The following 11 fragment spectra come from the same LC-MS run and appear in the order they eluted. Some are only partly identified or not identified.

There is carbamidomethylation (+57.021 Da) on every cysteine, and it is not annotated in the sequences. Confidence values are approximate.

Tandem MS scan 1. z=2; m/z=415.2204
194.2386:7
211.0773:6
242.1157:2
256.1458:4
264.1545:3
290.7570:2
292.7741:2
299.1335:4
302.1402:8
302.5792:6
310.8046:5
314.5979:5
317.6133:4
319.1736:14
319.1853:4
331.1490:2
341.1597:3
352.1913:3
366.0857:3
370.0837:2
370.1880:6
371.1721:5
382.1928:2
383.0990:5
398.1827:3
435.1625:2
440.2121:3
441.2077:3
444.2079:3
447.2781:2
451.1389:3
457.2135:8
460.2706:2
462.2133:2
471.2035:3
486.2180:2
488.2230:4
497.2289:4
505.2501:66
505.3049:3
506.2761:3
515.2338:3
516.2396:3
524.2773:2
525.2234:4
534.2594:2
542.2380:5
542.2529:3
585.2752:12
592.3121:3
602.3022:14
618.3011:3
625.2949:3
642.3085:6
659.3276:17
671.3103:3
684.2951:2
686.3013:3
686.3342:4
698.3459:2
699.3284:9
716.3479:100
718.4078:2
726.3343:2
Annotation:
319.17	y3
505.25	y4
602.30	y5
659.33	y6
716.35	y7
302.14	y3-NH3
488.22	y4-NH3
585.28	y5-NH3
642.31	y6-NH3
698.35	y7-H2O
699.33	y7-NH3
341.16	internal GPW
371.17	internal PWS
398.18	internal GGPW
Proposed peptide: LGGPWSGR (probable, 95%)
Mods: none; Chemical formula: C37H56N12O10; Monoisotopic mass: 828.4242 Da; Bonds covered: 5 of 7; Source protein: Transglutaminase-like domain-containing protein (LOC116057795, A0A8C9YM72)

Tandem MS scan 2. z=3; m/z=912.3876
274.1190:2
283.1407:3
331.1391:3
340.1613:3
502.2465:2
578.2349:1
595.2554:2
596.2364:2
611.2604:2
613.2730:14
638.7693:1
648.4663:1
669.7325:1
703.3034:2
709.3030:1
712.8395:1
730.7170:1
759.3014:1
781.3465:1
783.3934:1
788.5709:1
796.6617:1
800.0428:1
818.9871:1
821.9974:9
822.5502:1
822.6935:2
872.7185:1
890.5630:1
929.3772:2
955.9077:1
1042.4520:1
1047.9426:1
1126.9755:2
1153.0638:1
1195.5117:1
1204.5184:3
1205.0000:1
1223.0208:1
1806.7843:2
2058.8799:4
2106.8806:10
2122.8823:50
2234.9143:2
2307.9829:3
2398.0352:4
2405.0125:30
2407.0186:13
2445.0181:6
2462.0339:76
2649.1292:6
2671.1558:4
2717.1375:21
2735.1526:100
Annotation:
1042.45	y8
955.91	y16++
2122.88	y18
2405.01	y21
2462.03	y22
274.12	b2
331.14	b3
613.27	b6
1806.78	b17
2058.88	y18-CH4SO
2398.04	y22-CH4SO
2445.02	y22-NH3
2735.15	precursor
283.14	internal PGQ
340.16	internal GPGQ
Proposed peptide: SWGPGQPDNTGGIEHCLEM(+15.99)NYNDK (probable, 90%)
Mods: oxidation on M19; Chemical formula: C114H167N33O42S2; Monoisotopic mass: 2734.1388 Da; Bonds covered: 6 of 23; Source protein: Galactose-specific lectin nattectin-like (LOC116046602, A0A8C9Z6A3)

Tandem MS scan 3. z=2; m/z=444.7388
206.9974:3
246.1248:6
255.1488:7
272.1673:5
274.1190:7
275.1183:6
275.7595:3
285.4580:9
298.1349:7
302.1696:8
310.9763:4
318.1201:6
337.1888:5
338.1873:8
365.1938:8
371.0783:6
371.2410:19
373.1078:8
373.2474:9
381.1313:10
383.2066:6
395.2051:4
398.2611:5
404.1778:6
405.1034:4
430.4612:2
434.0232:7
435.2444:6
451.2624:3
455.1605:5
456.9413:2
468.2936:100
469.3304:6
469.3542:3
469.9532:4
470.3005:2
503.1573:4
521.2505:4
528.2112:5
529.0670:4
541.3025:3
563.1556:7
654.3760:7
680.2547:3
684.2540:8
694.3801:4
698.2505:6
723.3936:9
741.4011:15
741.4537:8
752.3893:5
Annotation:
272.17	y2
371.24	y3
468.29	y4
654.38	y5
741.40	y6
255.15	y2-NH3
451.26	y4-NH3
723.39	y6-H2O
246.12	internal SW-CO
274.12	internal SW
383.21	internal WPV
Proposed peptide: FSWPVPR (probable, 95%)
Mods: none; Chemical formula: C44H61N11O9; Monoisotopic mass: 887.4654 Da; Bonds covered: 5 of 6

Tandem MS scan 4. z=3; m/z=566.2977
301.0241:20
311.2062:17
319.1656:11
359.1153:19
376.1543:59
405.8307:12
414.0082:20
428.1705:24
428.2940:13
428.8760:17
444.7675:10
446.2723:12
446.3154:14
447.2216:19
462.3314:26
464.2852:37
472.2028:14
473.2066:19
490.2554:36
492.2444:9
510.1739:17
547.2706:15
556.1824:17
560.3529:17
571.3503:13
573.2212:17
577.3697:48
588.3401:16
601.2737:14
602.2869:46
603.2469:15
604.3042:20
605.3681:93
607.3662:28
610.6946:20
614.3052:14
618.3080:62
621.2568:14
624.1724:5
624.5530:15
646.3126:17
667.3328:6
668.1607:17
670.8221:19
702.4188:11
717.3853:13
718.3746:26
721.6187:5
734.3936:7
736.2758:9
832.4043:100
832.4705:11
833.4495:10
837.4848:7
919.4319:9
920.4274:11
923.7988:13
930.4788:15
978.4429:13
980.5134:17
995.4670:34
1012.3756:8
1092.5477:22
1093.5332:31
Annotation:
490.26	y4
618.31	y5
717.39	y6
832.40	y7
995.47	y8
605.37	b5
702.42	b6
980.51	b8
601.27	y5-NH3
978.44	y8-NH3
311.21	b3-H2O
588.34	b5-NH3
577.37	a5
376.15	internal PYD
472.20	internal QDDL
Proposed peptide: KISYIPYDVQDDLK (probable, 90%)
Mods: none; Chemical formula: C78H121N17O25; Monoisotopic mass: 1695.8720 Da; Bonds covered: 6 of 13

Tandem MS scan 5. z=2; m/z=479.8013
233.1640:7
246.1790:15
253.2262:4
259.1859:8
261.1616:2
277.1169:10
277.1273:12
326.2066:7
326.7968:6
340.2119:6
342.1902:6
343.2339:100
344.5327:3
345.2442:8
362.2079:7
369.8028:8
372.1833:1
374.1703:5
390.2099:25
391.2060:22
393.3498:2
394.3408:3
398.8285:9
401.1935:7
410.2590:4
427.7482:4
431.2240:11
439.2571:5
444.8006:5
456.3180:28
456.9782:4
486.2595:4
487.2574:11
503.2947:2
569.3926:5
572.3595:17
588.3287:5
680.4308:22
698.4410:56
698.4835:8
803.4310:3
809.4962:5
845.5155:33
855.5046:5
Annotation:
246.18	y2
343.23	y3
456.32	y4
569.39	y5
698.44	y6
845.52	y7
261.16	b2
390.21	b3
503.29	b4
326.21	y3-NH3
680.43	y6-H2O
233.16	a2
362.21	a3
277.12	internal FE
Proposed peptide: IFELLPVK (probable, 95%)
Mods: none; Chemical formula: C48H79N9O11; Monoisotopic mass: 957.5899 Da; Bonds covered: 6 of 7

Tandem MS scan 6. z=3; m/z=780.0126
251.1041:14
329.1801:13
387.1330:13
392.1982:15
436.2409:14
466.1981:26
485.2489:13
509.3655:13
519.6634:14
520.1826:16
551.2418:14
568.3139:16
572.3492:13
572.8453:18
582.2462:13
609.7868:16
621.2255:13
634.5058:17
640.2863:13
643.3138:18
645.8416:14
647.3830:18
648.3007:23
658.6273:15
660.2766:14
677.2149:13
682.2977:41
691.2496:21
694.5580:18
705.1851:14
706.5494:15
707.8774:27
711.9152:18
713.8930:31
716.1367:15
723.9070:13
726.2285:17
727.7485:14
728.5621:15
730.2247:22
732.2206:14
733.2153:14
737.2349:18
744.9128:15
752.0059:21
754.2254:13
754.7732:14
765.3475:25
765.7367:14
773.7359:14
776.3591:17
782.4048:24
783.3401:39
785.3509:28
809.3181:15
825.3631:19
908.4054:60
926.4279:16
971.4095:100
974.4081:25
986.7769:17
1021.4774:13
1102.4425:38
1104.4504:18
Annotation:
682.30	y6
783.34	y7
971.41	y9
1102.44	y10
466.20	b4
765.35	y7-H2O
Proposed peptide: TSYNLNDVLSEMGMTDMFGGR (probable, 90%)
Mods: none; Chemical formula: C97H152N26O35S3; Monoisotopic mass: 2337.0076 Da; Bonds covered: 5 of 20; Source protein: Thyroxine-binding globulin (LOC116057271, A0A8D0AQL3)

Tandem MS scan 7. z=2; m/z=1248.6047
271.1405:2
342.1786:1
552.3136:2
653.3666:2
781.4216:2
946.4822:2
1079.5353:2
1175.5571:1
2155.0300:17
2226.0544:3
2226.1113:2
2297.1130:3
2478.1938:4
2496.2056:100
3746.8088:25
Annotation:
946.48	y8
2155.03	y18
2226.05	y19
2297.11	y20
271.14	b3
342.18	b4
552.31	b6
653.37	b7
781.42	b8
2496.21	precursor
Proposed peptide: AQAAPLTQDFMTQFTQEAEQLK (probable, 90%)
Mods: none; Chemical formula: C109H170N28O37S; Monoisotopic mass: 2495.2002 Da; Bonds covered: 7 of 21; Source protein: Apolipoprotein A-IV (LOC116047179, A0A8C9X325)

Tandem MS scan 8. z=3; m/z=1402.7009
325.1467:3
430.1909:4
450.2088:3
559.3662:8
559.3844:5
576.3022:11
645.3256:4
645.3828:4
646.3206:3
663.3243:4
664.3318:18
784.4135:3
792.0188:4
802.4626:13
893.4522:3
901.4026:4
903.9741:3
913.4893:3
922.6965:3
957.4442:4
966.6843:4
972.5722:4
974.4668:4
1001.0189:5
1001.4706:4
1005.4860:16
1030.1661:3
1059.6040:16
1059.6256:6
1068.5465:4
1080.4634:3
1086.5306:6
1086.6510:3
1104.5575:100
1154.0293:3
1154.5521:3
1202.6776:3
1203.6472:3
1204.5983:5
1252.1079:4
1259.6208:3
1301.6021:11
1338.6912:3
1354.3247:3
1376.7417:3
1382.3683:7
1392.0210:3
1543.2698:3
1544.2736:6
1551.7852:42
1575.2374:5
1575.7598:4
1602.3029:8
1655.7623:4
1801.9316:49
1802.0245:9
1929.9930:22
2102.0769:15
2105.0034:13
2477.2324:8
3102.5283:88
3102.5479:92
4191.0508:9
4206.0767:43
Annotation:
559.38	y5
802.46	y7
972.57	y9
1059.60	y10
1801.93	y17
1929.99	y18
1001.02	y19++
2102.08	y20
3102.53	y29
576.30	b5
1005.49	b10
1104.56	b11
2105.00	b20
645.33	b6-H2O
4206.08	precursor
430.19	internal VDQS
Proposed peptide: VSLEFSPSSAVPGEETIM(+15.99)QVTAQPESLCGVSAVDQSVLIK (probable, 90%)
Mods: oxidation on M18; Chemical formula: C181H297N45O65S2; Monoisotopic mass: 4205.0760 Da; Bonds covered: 11 of 39

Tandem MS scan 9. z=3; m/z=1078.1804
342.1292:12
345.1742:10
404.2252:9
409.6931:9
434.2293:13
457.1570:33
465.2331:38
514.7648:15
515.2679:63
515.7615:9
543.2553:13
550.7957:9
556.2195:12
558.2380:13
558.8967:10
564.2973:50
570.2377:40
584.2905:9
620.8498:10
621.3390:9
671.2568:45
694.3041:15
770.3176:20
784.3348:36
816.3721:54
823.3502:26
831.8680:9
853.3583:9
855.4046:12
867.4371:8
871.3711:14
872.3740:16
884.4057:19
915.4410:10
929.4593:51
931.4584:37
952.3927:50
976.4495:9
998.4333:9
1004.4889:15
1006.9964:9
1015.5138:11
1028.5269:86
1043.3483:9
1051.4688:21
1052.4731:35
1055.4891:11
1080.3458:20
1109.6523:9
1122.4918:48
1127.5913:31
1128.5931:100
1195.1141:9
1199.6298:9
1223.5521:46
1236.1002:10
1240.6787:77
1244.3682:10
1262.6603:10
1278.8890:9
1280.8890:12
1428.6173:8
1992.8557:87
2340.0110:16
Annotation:
434.23	y4
694.30	y6
823.35	y7
952.39	y8
1051.47	y9
1122.49	y10
1223.55	y11
1992.86	y18
543.26	b6
816.37	b9
929.46	b10
1028.53	b11
1127.59	b12
1240.68	b13
621.34	b8-CH4SO
515.27	a6
342.13	internal PDE
457.16	internal PDED
Proposed peptide: LPM(+15.99)AGGAAMLVVLPDEDVDVTAVEEEMTGEK (possible, 55%); else LPMAGGAAM(+15.99)LVVLPDEDVDVTAVEEEMTGEK (unlikely, 35%)
Same sequence; the site is what is uncertain.
Source protein: Serpin domain-containing protein (LOC116061130, A0A8C9Z364)

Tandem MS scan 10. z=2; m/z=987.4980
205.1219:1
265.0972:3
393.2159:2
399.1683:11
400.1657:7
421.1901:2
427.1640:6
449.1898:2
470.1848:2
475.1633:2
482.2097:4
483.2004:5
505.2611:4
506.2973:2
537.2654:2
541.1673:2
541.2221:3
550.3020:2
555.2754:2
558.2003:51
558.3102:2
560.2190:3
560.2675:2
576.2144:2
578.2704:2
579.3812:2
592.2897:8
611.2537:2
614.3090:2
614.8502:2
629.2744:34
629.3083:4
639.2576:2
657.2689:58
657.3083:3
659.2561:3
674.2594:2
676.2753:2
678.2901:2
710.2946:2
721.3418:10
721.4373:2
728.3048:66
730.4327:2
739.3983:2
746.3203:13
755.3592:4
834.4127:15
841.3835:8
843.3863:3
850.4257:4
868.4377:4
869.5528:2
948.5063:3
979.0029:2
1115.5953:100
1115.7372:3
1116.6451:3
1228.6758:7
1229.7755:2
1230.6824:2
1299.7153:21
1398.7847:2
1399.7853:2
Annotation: none made
Proposed peptide: no reliable match

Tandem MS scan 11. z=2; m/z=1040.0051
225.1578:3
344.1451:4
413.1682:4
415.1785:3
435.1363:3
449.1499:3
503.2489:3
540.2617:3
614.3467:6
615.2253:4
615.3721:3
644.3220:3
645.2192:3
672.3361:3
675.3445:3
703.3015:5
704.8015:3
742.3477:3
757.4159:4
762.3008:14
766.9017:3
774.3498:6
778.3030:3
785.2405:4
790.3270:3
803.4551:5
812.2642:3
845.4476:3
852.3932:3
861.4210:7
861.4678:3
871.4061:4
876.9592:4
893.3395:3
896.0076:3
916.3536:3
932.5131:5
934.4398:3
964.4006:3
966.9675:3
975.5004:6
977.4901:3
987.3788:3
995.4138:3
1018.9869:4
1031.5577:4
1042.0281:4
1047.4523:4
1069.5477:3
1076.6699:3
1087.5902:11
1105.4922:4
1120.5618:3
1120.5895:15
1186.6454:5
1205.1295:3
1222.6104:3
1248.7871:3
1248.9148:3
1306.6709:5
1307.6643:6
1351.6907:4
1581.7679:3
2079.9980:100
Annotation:
861.42	y6
1087.59	y8
1186.65	y9
344.15	b3
762.30	b7
893.34	b8
1105.49	b10
413.17	b4-H2O
Proposed peptide: DLDSEMAMVLINYVYFR (probable, 90%)
Mods: none; Chemical formula: C94H143N21O28S2; Monoisotopic mass: 2077.9853 Da; Bonds covered: 6 of 16; Source protein: Serpin family A member 4 (LOC116046957, A0A8C9YKM6)
Probable second peptide in the scan: LGVACSDAWSTEETATLLR, charge 2, m/z 1040.50; its peaks: b8 774.35, b10 1047.45, y10 1120.59, y11 1306.67

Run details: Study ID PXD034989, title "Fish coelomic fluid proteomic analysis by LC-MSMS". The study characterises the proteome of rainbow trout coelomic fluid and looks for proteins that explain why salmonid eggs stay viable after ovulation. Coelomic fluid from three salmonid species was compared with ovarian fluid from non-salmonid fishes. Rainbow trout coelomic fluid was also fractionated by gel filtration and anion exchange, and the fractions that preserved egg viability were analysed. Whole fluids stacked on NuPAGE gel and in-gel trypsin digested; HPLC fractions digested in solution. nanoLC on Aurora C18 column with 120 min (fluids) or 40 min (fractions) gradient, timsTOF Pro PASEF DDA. For digestion, trypsin was used. Note that the instrument was timsTOF Pro.